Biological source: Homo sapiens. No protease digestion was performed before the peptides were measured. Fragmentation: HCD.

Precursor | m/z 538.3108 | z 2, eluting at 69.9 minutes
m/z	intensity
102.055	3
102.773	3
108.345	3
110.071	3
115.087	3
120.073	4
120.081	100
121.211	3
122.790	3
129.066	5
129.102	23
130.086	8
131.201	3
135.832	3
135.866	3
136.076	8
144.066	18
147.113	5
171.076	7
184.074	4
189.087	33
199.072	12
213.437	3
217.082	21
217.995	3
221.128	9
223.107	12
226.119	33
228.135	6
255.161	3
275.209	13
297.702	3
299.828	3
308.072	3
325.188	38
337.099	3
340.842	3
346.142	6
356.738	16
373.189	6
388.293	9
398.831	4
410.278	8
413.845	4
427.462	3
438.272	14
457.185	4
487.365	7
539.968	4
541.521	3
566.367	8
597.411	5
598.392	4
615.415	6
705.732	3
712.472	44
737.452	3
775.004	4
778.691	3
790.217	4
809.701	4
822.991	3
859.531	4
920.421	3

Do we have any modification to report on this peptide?
No, there is none to report.

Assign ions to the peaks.
mz,ion
147.11,y1+
275.21,y2+
388.29,y3+
487.37,y4+
615.42,y5+
712.47,y6+
356.74,y6++
859.53,y7+
217.08,b2+
129.10,y1-H2O+
130.09,y1-NH3+
598.39,y5-NH3+
199.07,b2-H2O+
346.14,b3-H2O+
189.09,a2+
226.12,internal-PQ
228.14,internal-QV
325.19,internal-PQV
373.19,internal-FPQ
438.27,internal-PQVL
566.37,internal-PQVLK
120.08,imm F

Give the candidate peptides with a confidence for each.
- DTFPQVLKK: 99%

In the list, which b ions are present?
b2.

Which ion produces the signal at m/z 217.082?
The m/z 217.082 peak is b2+, meaning the first 2 residues (DT), charge 1+.

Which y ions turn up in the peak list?
y1, y2, y3, y4, y5, y6 and y7.